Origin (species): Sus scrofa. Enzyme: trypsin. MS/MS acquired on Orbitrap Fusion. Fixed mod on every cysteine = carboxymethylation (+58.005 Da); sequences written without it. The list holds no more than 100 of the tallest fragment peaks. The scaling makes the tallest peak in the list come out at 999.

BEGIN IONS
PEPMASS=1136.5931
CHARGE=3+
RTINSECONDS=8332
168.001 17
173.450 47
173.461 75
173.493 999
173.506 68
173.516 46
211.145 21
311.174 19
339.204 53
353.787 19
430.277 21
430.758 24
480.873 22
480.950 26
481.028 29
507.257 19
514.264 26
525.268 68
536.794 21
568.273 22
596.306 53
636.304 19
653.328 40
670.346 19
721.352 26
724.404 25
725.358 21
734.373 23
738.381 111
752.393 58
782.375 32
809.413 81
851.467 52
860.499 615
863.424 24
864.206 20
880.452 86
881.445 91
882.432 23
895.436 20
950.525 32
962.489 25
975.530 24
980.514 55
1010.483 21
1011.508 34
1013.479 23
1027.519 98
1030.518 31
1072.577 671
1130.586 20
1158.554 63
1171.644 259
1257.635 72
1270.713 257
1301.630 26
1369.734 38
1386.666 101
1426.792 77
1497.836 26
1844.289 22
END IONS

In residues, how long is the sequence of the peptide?
33 amino acid residues.

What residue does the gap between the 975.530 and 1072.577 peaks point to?
Here the gap is 97.047, a match for proline (P) with its residue mass of 97.053.

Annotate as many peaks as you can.
211.145 -> PI internal, 311.174 -> PNV internal, 339.204 -> PIQ internal, 430.277 -> y4+, 430.758 -> y8++, 507.257 -> b5-H2O+, 525.268 -> b5+, 536.794 -> y10++, 596.306 -> PIQGEA internal, 721.352 -> b7-NH3+, 738.381 -> b7+, 809.413 -> b8+, 860.499 -> y8+, 863.424 -> b9-NH3+, 880.452 -> b9+, 975.530 -> y9+, 1010.483 -> b10-NH3+, 1027.519 -> b10+, 1072.577 -> y10+, 1130.586 -> precursor-H2O+++, 1158.554 -> b11+, 1171.644 -> y11+, 1257.635 -> b12+, 1270.713 -> y12+, 1386.666 -> b13+, 1426.792 -> y14+, 1497.836 -> y15+

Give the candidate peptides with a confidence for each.
- ALQDPNVAAFMVEPIQGEAGVVVPDPGYLVGVR | 99%

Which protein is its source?
Ornithine aminotransferase, mitochondrial (OAT, A0A8D1ZZH0), residues 269 to 301 (not unique: other genes encoding it, 5).

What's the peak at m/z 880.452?
The ion b9+ accounts for m/z 880.452: the first 9 residues (ALQDPNVAA), charge 1+.